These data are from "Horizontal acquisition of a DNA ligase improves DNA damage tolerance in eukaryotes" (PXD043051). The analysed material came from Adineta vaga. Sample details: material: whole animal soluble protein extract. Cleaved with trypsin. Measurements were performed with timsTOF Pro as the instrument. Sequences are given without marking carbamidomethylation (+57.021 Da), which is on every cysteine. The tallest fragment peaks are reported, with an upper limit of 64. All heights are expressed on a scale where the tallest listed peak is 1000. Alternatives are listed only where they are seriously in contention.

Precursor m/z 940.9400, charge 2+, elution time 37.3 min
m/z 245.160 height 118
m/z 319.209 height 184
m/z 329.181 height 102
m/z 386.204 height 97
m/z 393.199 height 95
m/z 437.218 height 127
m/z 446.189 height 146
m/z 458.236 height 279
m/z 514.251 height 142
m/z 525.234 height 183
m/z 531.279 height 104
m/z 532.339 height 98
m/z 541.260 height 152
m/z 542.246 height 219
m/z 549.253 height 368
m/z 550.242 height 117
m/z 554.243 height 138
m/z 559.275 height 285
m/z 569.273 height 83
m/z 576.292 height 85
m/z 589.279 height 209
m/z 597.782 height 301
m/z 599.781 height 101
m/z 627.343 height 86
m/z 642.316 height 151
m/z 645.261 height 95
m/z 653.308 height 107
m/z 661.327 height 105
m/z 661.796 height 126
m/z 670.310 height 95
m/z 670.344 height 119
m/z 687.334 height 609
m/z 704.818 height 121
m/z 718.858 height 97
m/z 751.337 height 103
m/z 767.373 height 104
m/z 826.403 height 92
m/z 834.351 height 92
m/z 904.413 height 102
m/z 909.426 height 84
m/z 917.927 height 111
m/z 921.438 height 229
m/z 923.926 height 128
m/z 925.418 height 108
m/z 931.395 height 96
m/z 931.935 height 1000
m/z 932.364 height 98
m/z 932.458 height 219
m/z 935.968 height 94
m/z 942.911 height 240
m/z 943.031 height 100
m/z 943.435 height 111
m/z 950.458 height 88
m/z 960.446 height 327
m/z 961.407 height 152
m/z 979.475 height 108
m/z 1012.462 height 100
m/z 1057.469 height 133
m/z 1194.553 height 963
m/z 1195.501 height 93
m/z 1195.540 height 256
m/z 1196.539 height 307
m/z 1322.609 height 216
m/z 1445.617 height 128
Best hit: ETTNIQPHGGAWMPADR
How sure: probable
Modifications: none
Theoretical neutral mass: 1879.8635 Da
Precursor error: +1.0 ppm
Bond coverage: 7 of 16
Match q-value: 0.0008
Neutral mass: 1879.865 Da
Residues the ladder does not order: E1-N4, G9-W12, P14-R17
Explained peaks: 329.181 (int(TNI)); 446.189 (b4); 458.236 (y4); 531.279 (a5); 541.260 (b5-H2O); 542.246 (b5-NH3); 549.253 (y10 2+); 559.275 (b5); 589.279 (y5); 597.782 (y11 2+); 670.310 (b6-NH3); 687.334 (b6); 904.413 (b8-NH3); 921.438 (b8); 931.935 (p-H2O 2+); 960.446 (y9); 1194.553 (y11); 1322.609 (y12)